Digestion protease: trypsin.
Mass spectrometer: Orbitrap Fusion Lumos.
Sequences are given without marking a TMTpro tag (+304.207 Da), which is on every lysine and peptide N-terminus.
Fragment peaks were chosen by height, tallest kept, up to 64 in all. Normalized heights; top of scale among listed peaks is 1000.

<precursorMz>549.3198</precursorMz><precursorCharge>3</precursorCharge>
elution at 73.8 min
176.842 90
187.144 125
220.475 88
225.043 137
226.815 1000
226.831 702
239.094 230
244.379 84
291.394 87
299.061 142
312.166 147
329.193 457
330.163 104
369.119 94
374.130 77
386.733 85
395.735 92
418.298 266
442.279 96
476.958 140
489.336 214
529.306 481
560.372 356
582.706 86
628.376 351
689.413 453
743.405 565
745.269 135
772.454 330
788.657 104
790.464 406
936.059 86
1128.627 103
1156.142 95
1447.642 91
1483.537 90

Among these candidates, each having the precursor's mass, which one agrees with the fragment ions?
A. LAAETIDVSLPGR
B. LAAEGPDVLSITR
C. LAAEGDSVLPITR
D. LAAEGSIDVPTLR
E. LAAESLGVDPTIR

Answer: A (LAAETIDVSLPGR).

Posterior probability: 0.99
Marked peaks: 743.405 = y7, 529.306 = y5, 329.193 = y3, 689.413 = b4, 790.464 = b5, 560.372 = b3, 628.376 = y6, 772.454 = b5-H2O, 418.298 = b1, 489.336 = b2, 312.166 = y3-NH3, 442.279 = y4